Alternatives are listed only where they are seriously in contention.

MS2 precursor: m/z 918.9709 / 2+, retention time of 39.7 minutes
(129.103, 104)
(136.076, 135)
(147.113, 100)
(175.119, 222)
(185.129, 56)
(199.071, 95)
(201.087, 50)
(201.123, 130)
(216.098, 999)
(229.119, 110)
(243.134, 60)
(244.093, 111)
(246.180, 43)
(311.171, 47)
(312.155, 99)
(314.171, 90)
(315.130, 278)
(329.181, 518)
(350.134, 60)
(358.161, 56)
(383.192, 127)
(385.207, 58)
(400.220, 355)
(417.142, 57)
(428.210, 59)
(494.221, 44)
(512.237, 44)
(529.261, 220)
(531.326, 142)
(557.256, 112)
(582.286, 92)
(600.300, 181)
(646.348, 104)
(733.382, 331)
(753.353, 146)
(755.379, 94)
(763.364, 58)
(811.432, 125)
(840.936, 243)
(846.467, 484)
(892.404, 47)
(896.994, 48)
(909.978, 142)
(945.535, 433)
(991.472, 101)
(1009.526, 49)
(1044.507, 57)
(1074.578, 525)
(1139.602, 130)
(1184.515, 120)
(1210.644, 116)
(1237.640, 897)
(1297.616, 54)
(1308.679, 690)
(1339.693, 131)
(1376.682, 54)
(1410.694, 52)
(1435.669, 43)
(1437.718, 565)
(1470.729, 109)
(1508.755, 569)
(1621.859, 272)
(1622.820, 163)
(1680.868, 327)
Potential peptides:
1. SQLAEAYEVLSDEVKR [confident]
Mods: none; Calculated monoisotopic mass: 1835.9265 Da; Error: +0.4 ppm; Intensity explained: 74%; Cleavages seen: 13 of 15; Protein match: DnaJ homolog subfamily A member 3, mitochondrial (DNAJA3, Q96EY1); Protein positions: 136-151; Species: Homo sapiens; Order not fixed by the main ion series: S1-Q2, V14-K15
Identified fragments: immonium Y (136.076), y1 (175.119), int. LA (185.129), b2-NH3 (199.071), int. AE (201.087), int. LS (201.123), b2 (216.098), int. EV (229.119), b3-H2O (311.171), b3-NH3 (312.155), int. LAE (314.171), b3 (329.181), b4-NH3 (383.192), int. LAEA (385.207), b4 (400.220), b5-NH3 (512.237), b5 (529.261), y4 (531.326), b6-H2O (582.286), b6 (600.300), y5 (646.348), y6 (733.382), b7 (763.364), y14++ (811.432), y7 (846.467), b8 (892.404), y8 (945.535), b9 (991.472), y9 (1074.578), y10 (1237.640), y11 (1308.679), b13 (1435.669), y12 (1437.718), y13 (1508.755), y14 (1621.859)

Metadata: Sampled organism(s): Homo sapiens. Sample conditions: run type: fraction series; strain: Hep3B; material: cells; health: hepatocellular carcinoma; method: Q Exactive, data-dependent LC-MS/MS; fraction: fraction 3. Fragmentation technique: HCD.